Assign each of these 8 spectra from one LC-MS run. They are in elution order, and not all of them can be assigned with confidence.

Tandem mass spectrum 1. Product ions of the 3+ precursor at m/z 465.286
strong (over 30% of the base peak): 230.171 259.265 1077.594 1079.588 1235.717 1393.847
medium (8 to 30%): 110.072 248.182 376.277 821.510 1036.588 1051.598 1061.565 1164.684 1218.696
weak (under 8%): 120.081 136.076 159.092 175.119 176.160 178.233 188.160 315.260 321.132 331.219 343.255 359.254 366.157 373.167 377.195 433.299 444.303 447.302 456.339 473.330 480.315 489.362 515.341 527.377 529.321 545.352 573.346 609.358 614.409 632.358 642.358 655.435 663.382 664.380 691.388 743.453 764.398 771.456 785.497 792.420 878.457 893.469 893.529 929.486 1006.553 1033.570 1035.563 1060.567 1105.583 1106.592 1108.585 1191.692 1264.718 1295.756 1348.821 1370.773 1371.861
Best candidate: no peptide assigned

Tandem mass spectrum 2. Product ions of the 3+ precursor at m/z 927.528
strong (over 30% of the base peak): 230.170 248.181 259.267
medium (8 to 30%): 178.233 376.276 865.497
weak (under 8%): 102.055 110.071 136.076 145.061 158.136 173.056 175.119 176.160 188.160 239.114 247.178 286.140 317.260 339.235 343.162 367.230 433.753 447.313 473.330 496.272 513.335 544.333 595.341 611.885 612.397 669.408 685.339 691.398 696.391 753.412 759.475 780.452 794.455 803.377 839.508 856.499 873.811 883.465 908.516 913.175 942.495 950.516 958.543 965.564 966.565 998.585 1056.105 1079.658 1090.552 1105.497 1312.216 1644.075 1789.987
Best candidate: [+229.1629]-HEVTGLVIDSYNK[+229.1629]PSSFAK[+229.1629] with an M+1 precursor (confidence 65%) / [+229.1629]-HEVTGLVIDSYN[+0.9840]K[+229.1629]PSSFAK[+229.1629] (confidence 35%)
Deamidation and a 13C precursor both add about 1 Da.
Protein's organism: Bacillus subtilis
Peak annotations (top candidate): 230.170 whole tag; 865.497 y6+; 376.276 y1+; 496.272 b2+; 367.230 b1+; 753.412 b5+; 110.071 immonium H; 966.565 b7+ M+1; 595.341 b3+; 136.076 immonium Y; 339.235 a1+; 447.313 y2+; 696.391 b4+; 611.885 y7++; 102.055 immonium E; 433.753 b6++; 965.564 b7+

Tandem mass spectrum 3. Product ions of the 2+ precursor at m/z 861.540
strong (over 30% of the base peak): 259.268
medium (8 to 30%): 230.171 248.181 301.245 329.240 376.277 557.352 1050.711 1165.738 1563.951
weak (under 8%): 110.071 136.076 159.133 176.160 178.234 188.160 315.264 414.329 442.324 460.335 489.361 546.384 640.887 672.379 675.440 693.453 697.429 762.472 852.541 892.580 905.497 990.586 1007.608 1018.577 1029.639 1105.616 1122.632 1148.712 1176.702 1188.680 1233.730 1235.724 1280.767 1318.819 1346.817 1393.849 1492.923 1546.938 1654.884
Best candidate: [+229.1629]-VLN[+0.9840]DK[+229.1629]FGIK[+229.1629] (confidence 99%)
Bonds covered: 8 of 8 | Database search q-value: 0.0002 | Protein's organism: Bacillus subtilis | Residues the ladder does not order: none
Peak annotations: 230.171 whole tag; 1165.738 y6+; 1050.711 y5+; 557.352 b3+; 329.240 b1+; 376.277 y1+; 301.245 a1+; 1280.767 y7+; 546.384 y3+; 442.324 b2+; 672.379 b4+; 693.453 y4+; 640.887 y7++; 1393.849 y8+; 1233.730 b7+; 1148.712 y6-NH3+; 852.541 p-H2O++; 489.361 y2+; 1029.639 b5+; 697.429 y8++; 1176.702 b6+; 1318.819 a8+; 1346.817 b8+; 414.329 a2+; 675.440 y4-H2O+

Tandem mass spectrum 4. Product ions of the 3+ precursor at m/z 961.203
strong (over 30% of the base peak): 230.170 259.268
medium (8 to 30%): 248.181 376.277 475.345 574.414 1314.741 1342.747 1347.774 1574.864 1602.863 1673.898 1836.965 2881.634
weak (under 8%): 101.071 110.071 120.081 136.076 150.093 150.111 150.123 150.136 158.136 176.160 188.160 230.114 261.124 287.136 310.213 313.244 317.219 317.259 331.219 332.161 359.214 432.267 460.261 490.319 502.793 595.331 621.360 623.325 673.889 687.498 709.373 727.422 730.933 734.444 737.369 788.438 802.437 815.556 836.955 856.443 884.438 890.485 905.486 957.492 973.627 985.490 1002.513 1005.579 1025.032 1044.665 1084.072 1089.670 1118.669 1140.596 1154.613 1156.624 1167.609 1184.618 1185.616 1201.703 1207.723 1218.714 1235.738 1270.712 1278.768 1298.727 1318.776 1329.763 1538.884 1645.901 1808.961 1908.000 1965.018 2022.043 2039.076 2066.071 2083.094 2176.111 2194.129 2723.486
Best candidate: [+229.1629]-ETYNFTK[+229.1629]PYAYAGTQIVVK[+229.1629] with an M+1 precursor (confidence 90%)
Bonds covered: 17 of 18 | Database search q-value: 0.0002 | Protein's organism: Bacillus subtilis | Residues the ladder does not order: P8-Y9
Peak annotations: 230.170 whole tag; 1342.747 b7+; 376.277 y1+; 1673.898 b10+; 475.345 y2+; 1602.863 b9+; 1574.864 a9+; 1836.965 b11+; 1314.741 a7+; 574.414 y3+; 737.369 b4+; 2194.129 b15+; 359.214 b1+; 1908.000 b12+; 985.490 b6+; 884.438 b5+; 460.261 b2+; 973.627 y7+; 331.219 a1+; 687.498 y4+; 856.443 a5+; 1044.665 y8+; 1965.018 b13+; 1645.901 a10+; 623.325 b3+; 2176.111 b15-H2O+; 332.161 int. PYA; 2066.071 b14+; 136.076 immonium Y; 709.373 a4+; 1538.884 y12+; 1808.961 a11+; 815.556 y5+; 230.114 int. AGT; 595.331 a3+; 1278.768 y10+; 1207.723 y9+; 1025.032 b14-NH3++; 957.492 a6+; 287.136 int. GTQ; 101.071 immonium Q; 432.267 a2+; 120.081 immonium F

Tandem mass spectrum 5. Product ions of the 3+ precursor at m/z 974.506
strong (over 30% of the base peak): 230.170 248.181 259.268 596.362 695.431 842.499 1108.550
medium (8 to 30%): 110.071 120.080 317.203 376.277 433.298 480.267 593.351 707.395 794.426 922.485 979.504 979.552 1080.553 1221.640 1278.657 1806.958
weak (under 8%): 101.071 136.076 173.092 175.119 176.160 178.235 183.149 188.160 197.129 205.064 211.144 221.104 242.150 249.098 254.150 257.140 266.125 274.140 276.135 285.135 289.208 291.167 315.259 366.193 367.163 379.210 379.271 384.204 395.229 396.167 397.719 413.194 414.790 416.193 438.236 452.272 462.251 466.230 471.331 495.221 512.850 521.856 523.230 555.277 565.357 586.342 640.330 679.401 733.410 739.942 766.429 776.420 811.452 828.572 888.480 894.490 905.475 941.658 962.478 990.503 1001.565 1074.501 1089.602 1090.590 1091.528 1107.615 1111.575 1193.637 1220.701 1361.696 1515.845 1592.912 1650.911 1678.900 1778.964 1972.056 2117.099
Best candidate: [+229.1629]-SYINSQGEIGM[+15.9949]FQLQHFVYGK[+229.1629] with an M+1 precursor (confidence 95%)
Bonds covered: 18 of 20 | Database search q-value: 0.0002 | Protein's organism: Bacillus subtilis | Residues the ladder does not order: M11-Q13
Peak annotations: 596.362 y3+; 1108.550 b8+; 842.499 y5+; 695.431 y4+; 230.170 whole tag; 433.298 y2+; 593.351 b3+; 707.395 b4+; 480.267 b2+; 979.552 y6+; 110.071 immonium H; 1221.640 b9+; 922.485 b6+; 376.277 y1+; 120.080 immonium F; 1278.657 b10+; 1080.553 a8+; 794.426 b5+; 317.203 b1+; 979.504 b7+; 1091.528 b8-NH3+; 285.135 int. HF; 452.272 a2+; 136.076 immonium Y; 276.135 int. FQ; 565.357 a3+; 1193.637 a9+; 257.140 int. HF-CO; 894.490 a6+; 1107.615 y7+; 289.208 a1+; 205.064 int. GM[+15.9949]; 962.478 b7-NH3+; 776.420 b5-H2O+; 766.429 a5+; 679.401 a4+; 101.071 immonium Q; 1361.696 b11-CH4SO+; 1090.590 y7-NH3+; 413.194 int. QHF; 379.210 int. LQH; 384.204 int. HFV; 266.125 int. QH; 242.150 int. QL; 1220.701 y8+

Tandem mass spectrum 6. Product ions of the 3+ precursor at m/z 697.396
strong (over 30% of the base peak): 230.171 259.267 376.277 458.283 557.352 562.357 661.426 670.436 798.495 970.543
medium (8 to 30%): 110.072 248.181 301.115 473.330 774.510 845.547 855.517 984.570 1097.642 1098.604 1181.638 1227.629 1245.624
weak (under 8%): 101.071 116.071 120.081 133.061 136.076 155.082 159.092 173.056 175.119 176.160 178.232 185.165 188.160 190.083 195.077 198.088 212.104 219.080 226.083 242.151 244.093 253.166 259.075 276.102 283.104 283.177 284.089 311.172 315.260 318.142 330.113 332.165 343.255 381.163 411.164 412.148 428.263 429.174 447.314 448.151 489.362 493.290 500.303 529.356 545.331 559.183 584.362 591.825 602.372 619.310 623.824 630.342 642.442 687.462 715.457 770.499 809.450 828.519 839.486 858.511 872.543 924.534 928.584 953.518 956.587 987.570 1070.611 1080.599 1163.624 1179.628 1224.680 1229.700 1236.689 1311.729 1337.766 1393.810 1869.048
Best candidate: [+229.1629]-IDVIQGN[+0.9840]QM[+15.9949]ALVWK[+229.1629] (confidence 99%)
Bonds covered: 13 of 13 | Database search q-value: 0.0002 | Protein's organism: Bacillus subtilis | Residues the ladder does not order: none
Peak annotations: 562.357 y2+; 670.436 b4+; 798.495 b5+; 557.352 b3+; 376.277 y1+; 661.426 y3+; 230.171 whole tag; 970.543 b7+; 458.283 b2+; 1181.638 b9-CH4SO+; 774.510 y4+; 1098.604 b8+; 855.517 b6+; 845.547 y5+; 1227.629 b9-H2O+; 301.115 int. QGN[+0.9840]; 343.255 b1+; 101.071 immonium Q; 529.356 a3+; 159.092 immonium W; 315.260 a1+; 770.499 a5+; 642.442 a4+; 1070.611 a8+; 244.093 int. N[+0.9840]Q; 1080.599 b8-H2O+; 429.174 int. QGN[+0.9840]Q; 545.331 y2-NH3+; 173.056 int. GN[+0.9840]; 928.584 y6-CH4SO+; 332.165 int. M[+15.9949]AL; 219.080 int. M[+15.9949]A; 242.151 int. IQ; 953.518 b7-NH3+; 828.519 y5-NH3+; 276.102 int. QM[+15.9949]; 448.151 int. GN[+0.9840]QM[+15.9949]

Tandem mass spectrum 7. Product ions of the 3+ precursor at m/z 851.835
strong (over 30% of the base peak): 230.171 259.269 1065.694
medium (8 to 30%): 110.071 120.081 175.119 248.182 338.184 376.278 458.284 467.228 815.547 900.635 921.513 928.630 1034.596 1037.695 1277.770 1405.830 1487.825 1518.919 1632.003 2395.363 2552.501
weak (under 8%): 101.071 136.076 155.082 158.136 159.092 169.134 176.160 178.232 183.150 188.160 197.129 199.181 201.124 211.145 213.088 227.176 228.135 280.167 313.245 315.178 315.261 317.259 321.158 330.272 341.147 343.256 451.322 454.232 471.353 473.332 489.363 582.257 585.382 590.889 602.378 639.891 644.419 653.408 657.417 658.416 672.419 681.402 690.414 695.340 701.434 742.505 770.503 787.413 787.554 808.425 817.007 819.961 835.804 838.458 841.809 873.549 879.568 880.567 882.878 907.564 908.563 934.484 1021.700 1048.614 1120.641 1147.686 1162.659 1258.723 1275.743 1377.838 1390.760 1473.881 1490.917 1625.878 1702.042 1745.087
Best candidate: [+229.1629]-IDK[+229.1629]IHPDQLLLLIDEYR with an M+1 precursor (confidence 99%)
Bonds covered: 16 of 16 | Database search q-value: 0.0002 | Protein's organism: Bacillus subtilis | Residues the ladder does not order: none
Peak annotations: 230.171 whole tag; 1065.694 b5+; 1037.695 a5+; 1277.770 b7+; 1405.830 b8+; 2552.501 p+; 1518.919 b9+; 1487.825 y12+; 928.630 b4+; 467.228 y3+; 815.547 b3+; 338.184 y2+; 900.635 a4+; 1034.596 y8+; 458.284 b2+; 110.071 immonium H; 921.513 y7+; 175.119 y1+; 1632.003 b10+; 1275.743 y10+; 343.256 b1+; 341.147 int. PDQ; 136.076 immonium Y; 1490.917 a9+; 808.425 y6+; 1258.723 y10-NH3+; 1147.686 y9+; 1745.087 b11+; 213.088 int. PD; 315.261 a1+; 454.232 int. PDQL; 1377.838 a8+; 199.181 int. LL-CO; 101.071 immonium Q; 227.176 int. LL; 321.158 y2-NH3+; 1390.760 y11+; 582.257 y4+; 787.554 a3+; 471.353 int. K[+229.1629]I; 695.340 y5+

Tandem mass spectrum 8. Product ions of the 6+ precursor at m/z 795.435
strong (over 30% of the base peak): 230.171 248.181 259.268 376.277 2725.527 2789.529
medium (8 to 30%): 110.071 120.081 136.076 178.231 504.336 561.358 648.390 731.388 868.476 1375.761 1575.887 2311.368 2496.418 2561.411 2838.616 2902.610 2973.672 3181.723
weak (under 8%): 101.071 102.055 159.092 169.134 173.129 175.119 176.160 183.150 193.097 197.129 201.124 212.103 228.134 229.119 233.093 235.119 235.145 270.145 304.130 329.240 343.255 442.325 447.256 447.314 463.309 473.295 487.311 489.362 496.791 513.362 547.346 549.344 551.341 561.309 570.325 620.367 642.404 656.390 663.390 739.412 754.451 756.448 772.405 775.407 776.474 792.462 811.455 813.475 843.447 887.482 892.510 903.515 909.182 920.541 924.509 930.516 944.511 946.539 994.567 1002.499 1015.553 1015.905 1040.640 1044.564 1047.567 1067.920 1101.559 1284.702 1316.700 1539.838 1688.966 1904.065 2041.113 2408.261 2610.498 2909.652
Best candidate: [+229.1629]-VIAEM[+15.9949]GGK[+229.1629]DTVLVDK[+229.1629]DADLDLAASSIVYSAFGYSGQK[+229.1629] with an M+1 precursor (confidence 99%)
Bonds covered: 19 of 36 | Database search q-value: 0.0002 | Protein's organism: Bacillus subtilis | Residues the ladder does not order: M5-D9, T10-V11, V13-D16, A17-D18, L19-D20, A23-A30
Peak annotations: 2789.529 b20+; 2725.527 b20-CH4SO+; 376.277 y1+; 230.171 whole tag; 136.076 immonium Y; 648.390 y4+; 2902.610 b21+; 2561.411 b18+; 120.081 immonium F; 1575.887 b11+; 2973.672 b22+; 561.358 y3+; 2838.616 b21-CH4SO+; 868.476 y6+; 2311.368 b16-CH4SO+; 504.336 y2+; 1375.761 b9+; 2610.498 b19-CH4SO+; 2909.652 b22-CH4SO+; 1015.553 y7+; 930.516 b20+++; 642.404 b4+; 329.240 b1+; 1688.966 b12+; 811.455 y5+; 101.071 immonium Q; 487.311 y2-NH3+; 513.362 b3+; 442.325 b2+; 792.462 b16+++; 102.055 immonium E

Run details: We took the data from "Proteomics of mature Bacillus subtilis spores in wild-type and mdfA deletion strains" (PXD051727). Taxonomy: Bacillus subtilis PY79. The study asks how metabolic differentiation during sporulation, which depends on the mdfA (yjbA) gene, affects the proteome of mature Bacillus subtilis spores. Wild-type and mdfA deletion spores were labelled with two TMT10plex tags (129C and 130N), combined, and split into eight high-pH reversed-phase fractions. Experimental condition: strain: PY79; material: mature spores; extract: high pH reversed-phase peptide fraction; fraction: 6. Enzymatic digestion was performed using trypsin. The instrument used was Orbitrap Fusion.